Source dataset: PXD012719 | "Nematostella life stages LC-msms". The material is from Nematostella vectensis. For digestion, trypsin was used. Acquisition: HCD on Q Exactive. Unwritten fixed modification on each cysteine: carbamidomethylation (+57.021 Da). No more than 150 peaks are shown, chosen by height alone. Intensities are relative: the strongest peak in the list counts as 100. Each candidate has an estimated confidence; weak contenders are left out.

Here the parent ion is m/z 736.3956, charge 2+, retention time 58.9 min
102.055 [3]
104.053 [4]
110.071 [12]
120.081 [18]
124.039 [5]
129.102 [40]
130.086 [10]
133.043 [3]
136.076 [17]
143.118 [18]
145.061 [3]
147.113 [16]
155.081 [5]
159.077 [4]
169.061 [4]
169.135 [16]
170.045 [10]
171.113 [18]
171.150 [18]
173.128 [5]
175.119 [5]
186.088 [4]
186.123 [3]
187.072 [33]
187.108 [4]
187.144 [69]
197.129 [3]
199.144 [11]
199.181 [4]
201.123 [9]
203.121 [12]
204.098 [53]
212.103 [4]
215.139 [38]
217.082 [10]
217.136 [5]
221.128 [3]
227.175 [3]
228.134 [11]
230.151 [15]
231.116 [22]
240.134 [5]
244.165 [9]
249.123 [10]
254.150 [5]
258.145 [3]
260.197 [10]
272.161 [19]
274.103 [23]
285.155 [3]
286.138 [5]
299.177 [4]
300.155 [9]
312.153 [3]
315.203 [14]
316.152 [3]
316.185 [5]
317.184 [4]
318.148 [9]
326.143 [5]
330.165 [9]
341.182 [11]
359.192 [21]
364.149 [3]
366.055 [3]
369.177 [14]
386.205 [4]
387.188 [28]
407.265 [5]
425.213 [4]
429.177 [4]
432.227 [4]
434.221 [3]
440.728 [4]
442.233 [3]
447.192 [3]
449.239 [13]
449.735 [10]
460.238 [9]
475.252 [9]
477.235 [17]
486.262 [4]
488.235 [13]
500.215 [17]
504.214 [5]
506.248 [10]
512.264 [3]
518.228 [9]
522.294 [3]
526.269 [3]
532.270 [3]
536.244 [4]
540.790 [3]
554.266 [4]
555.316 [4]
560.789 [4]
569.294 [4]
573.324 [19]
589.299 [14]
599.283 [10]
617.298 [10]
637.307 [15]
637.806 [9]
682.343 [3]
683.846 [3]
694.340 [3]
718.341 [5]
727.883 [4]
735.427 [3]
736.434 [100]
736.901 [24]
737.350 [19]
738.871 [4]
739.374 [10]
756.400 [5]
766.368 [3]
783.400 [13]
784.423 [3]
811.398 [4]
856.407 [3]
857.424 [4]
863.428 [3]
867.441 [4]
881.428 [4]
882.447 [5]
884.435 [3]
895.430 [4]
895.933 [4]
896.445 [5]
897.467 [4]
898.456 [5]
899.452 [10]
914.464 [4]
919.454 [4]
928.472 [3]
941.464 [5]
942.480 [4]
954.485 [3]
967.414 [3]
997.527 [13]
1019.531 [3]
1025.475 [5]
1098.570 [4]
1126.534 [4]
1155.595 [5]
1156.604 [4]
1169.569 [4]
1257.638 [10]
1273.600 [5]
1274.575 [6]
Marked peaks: y2 at 204.098; y3 at 317.184; y5 at 475.252; y9 at 899.452; y12 at 1257.638; b2 at 215.139; b3 at 316.185; b5 at 573.324; b7 at 784.423; b8 at 898.456; b8++ at 449.735; b9 at 997.527; b10 at 1098.570; b11 at 1155.595; y2-H2O at 186.088; y2-NH3 at 187.072; y3-NH3 at 300.155; b2-H2O at 197.129; b5-H2O at 555.316; b8-NH3 at 881.428; b8-H2O++ at 440.728; b10-H2O++ at 540.790; b11-H2O++ at 569.294; a2 at 187.144; precursor-NH3++ at 727.883; int. VTG-H2O at 240.134; int. TGL-H2O at 254.150; int. VTG at 258.145; int. TGL at 272.161; int. GLN at 285.155; int. PNN at 326.143; int. TKE-H2O at 341.182; int. TKE at 359.192; int. TGLN at 386.205; int. PNNV at 425.213; immonium E at 102.055; b11 M+1 at 1156.604
Peptide call: TLTKEPNNVTGLNA, almost certain, 99%
Mods: none
Chemical formula: C62H106N18O23
Mass error: +6.0 ppm
Matched intensity: 30%
Bond coverage: 9 of 13
From protein: Large ribosomal subunit protein eL28 (NEMVEDRAFT_v1g236761, A7RYT2)
Residues: 24-37
Taxon: Nematostella vectensis
Neutral mass: 1470.777 Da
Peptide ends: one end was not made by the enzyme